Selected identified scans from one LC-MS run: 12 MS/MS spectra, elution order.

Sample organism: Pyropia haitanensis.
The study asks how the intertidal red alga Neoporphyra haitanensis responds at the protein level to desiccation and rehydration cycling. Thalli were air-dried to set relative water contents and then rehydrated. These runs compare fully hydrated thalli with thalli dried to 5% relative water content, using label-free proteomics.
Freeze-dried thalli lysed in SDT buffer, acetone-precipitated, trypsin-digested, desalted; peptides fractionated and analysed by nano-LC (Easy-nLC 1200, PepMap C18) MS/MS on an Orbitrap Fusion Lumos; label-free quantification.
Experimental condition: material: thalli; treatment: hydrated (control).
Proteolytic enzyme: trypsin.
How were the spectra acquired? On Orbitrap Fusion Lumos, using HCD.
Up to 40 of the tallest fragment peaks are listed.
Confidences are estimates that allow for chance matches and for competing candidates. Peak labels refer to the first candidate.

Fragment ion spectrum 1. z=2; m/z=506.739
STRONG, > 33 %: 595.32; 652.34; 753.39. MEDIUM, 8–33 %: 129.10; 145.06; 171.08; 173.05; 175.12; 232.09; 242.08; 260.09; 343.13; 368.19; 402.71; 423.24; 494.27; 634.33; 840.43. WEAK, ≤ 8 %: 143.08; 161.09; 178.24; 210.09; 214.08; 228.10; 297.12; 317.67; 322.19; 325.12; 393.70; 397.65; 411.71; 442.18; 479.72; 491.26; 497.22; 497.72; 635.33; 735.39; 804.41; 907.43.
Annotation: 145.06 a2, 173.05 b2, 175.12 y1, 232.09 a3, 242.08 b3-H2O, 260.09 b3, 317.67 y6-H2O²⁺, 322.19 y2, 343.13 b4-H2O, 368.19 y7-H2O²⁺, 411.71 y8-H2O²⁺, 423.24 y3, 494.27 y4, 595.32 y5, 634.33 y6-H2O, 635.33 y6-NH3, 652.34 y6, 735.39 y7-H2O, 753.39 y7, 840.43 y8
Peptide: DGSTGTATFR
Est. probability: 0.99

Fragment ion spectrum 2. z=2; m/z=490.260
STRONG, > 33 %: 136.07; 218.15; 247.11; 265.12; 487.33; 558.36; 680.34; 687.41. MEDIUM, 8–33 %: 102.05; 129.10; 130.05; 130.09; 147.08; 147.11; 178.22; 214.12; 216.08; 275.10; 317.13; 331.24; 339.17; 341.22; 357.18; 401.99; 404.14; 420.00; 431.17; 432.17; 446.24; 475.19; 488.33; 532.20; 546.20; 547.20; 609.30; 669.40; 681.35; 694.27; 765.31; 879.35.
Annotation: 102.05 a1, 129.10 y1-H2O, 130.09 y1-NH3, 136.07 imm Y, 147.11 y1, 218.15 y2, 265.12 a2, 275.10 b2-H2O, 331.24 y3, 341.22 int(AGVI), 357.18 int(EAGV), 404.14 b3-H2O, 475.19 b4-H2O, 487.33 y5, 532.20 b5-H2O, 558.36 y6, 669.40 y7-H2O, 687.41 y7
Peptide: EYEAGVIAK
Est. probability: 0.99

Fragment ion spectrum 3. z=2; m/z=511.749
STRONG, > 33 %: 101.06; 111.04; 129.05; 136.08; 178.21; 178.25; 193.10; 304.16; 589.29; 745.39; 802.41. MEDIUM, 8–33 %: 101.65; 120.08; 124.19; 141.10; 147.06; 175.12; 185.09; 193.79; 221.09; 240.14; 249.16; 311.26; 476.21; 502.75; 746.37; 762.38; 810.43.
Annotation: 136.08 imm Y, 175.12 y1, 193.10 a2, 221.09 b2, 304.16 y2, 476.21 y4, 502.75 parent-H2O²⁺, 589.29 y5, 745.39 y7, 802.41 y8
Peptide: GYGGVLGDER
Est. probability: 0.99

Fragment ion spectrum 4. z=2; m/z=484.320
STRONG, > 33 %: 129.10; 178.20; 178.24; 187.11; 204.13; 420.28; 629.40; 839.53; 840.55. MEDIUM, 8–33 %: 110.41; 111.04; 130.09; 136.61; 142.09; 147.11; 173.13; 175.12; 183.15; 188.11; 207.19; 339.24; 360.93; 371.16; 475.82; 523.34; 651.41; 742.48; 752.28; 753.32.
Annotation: 129.10 y1-H2O, 130.09 y1-NH3, 147.11 y1, 187.11 y2-NH3, 204.13 y2, 339.24 b3, 420.28 y8²⁺, 629.40 y6, 651.41 b6, 742.48 y7, 839.53 y8
Peptide: KPLAIQIGK
Est. probability: 0.99

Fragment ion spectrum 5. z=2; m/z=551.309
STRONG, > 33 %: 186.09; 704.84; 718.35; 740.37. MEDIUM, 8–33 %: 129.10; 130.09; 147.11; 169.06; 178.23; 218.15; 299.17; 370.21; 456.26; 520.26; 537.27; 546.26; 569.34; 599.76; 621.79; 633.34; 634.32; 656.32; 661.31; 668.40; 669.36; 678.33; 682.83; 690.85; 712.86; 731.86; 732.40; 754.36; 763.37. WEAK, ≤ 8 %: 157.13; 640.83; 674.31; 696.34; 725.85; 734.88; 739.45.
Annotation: 157.13 a2, 299.17 b3, 370.21 b4, 456.26 y4-CH4SO, 520.26 y4, 569.34 y5-CH4SO, 633.34 y5, 732.40 y6, 739.45 y7-CH4SO
Peptide: LANAVLPTM(+15.99)R
Est. probability: 0.90

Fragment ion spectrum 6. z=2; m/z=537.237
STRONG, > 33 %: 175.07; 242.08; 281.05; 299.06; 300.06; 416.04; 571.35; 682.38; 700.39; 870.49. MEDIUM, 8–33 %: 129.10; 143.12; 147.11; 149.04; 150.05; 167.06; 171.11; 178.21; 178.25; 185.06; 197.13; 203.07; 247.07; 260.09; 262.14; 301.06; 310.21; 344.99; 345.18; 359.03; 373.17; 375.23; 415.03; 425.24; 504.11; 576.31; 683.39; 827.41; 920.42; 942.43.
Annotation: 129.10 y1-H2O, 147.11 y1, 247.07 b2, 827.41 y7, 942.43 y8
Peptide: MDTDIM(+15.99)FGK
Est. probability: 0.90
Likely also present: DSGLEPVLDK, 2+, precursor 536.78. Ions: 203.07 b2, 260.09 b3, 262.14 y2, 373.17 b4, 375.23 y3, 571.35 y5, 700.39 y6, 870.49 y8

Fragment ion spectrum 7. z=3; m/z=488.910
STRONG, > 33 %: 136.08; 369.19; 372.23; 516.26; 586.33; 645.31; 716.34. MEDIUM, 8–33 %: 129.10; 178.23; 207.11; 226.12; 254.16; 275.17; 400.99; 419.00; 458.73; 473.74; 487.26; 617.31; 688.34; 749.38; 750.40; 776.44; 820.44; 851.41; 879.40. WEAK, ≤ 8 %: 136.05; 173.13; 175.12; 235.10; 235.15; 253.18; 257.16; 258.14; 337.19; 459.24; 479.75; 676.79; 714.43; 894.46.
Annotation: 129.10 y1-H2O, 136.08 imm Y, 226.12 int(PQ), 254.16 b2, 257.16 y2-H2O, 258.14 y2-NH3, 275.17 y2, 369.19 b3, 372.23 y3, 487.26 y4, 516.26 b4, 586.33 y5, 617.31 a5, 645.31 b5, 716.34 b6, 749.38 y6, 820.44 y7, 851.41 a7, 879.40 b7
Peptide: RPDFEAYVDPQK
Est. probability: 0.99

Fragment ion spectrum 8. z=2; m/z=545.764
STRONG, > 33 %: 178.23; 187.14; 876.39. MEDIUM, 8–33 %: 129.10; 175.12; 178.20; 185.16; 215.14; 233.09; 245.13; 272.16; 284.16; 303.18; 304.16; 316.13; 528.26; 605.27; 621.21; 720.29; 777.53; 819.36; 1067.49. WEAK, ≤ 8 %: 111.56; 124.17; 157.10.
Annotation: 129.10 int(GV-CO), 157.10 int(GV), 175.12 y1, 187.14 a2, 215.14 b2, 272.16 b3, 304.16 y2, 605.27 y4, 720.29 y5, 819.36 y6, 876.39 y7
Peptide: TLGVDWDER
Est. probability: 0.99

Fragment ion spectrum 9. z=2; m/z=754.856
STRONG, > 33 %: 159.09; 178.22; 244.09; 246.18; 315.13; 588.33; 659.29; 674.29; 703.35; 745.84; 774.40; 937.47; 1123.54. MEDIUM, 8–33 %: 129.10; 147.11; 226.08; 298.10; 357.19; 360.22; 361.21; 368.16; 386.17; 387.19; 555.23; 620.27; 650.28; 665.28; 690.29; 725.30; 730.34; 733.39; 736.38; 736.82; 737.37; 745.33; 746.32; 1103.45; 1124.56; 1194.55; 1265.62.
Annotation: 129.10 y1-H2O, 147.11 y1, 159.09 imm W, 226.08 b2-H2O, 244.09 b2, 246.18 y2, 298.10 b3-NH3, 315.13 b3, 361.21 y3, 368.16 b4-H2O, 386.17 b4, 555.23 b5-NH3, 588.33 y6, 703.35 y7, 745.84 parent-H2O²⁺, 774.40 y8, 937.47 y9, 1123.54 y10, 1265.62 y12
Peptide: QDAAWYADAGVDVK
Est. probability: 0.99

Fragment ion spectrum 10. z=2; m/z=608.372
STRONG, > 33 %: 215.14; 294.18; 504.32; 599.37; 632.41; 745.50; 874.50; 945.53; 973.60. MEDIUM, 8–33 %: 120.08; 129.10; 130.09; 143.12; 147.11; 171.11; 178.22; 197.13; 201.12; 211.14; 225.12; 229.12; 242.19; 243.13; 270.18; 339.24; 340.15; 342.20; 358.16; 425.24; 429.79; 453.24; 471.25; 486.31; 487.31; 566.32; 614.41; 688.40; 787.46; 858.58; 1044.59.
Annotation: 120.08 imm F, 129.10 y1-H2O, 130.09 y1-NH3, 147.11 y1, 201.12 int(LD-CO), 211.14 int(PI), 215.14 a2, 225.12 b2-H2O, 229.12 int(LD), 242.19 int(LK), 243.13 b2, 294.18 y2, 340.15 b3-H2O, 342.20 int(LDL), 358.16 b3, 429.79 y7²⁺, 453.24 b4-H2O, 471.25 b4, 486.31 y4-H2O, 487.31 y8²⁺, 504.32 y4, 566.32 b5-H2O, 599.37 parent-H2O²⁺, 632.41 y5, 745.50 y6, 858.58 y7, 973.60 y8
Peptide: ELDLLKPIFK
Est. probability: 0.99

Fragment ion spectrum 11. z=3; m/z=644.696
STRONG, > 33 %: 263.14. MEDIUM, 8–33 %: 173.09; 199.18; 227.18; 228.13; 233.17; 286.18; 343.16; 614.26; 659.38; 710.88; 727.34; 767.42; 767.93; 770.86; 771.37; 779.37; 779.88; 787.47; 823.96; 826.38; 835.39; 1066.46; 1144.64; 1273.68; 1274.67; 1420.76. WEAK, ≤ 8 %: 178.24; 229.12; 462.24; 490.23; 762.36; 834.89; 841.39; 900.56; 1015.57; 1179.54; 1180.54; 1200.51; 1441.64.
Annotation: 173.09 b2, 286.18 b3, 659.38 y6, 710.88 y12²⁺, 767.42 y13²⁺, 767.93 y13²⁺ iso1, 787.47 y7, 823.96 y14²⁺, 900.56 y8, 1015.57 y9, 1144.64 y10, 1273.68 y11, 1420.76 y12
Peptide: TALLIFEEDIKGQDLVK
Est. probability: 0.99

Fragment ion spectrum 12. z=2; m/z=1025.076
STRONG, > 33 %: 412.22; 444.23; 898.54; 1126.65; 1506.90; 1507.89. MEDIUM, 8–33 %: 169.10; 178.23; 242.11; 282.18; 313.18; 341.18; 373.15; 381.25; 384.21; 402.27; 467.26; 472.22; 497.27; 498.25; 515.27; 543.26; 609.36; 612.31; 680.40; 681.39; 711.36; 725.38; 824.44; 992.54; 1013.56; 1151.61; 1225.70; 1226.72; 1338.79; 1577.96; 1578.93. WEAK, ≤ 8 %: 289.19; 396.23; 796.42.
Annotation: 169.10 int(AP), 242.11 int(PSG), 282.18 int(PAL), 289.19 y3, 341.18 int(PSGV), 373.15 b4, 381.25 int(PALV), 402.27 y4, 412.22 int(PSGVA), 444.23 a5, 472.22 b5, 497.27 int(PSGAAL), 515.27 a6, 543.26 b6, 609.36 int(PALVLD), 711.36 b8, 824.44 b9, 898.54 y10, 1013.56 y11, 1126.65 y12, 1151.61 b12, 1225.70 y13, 1338.79 y14, 1506.90 y16, 1507.89 y16 iso1, 1577.96 y17
Peptide: MPSGVAPALVLDPSGAALLAAK
Est. probability: 0.90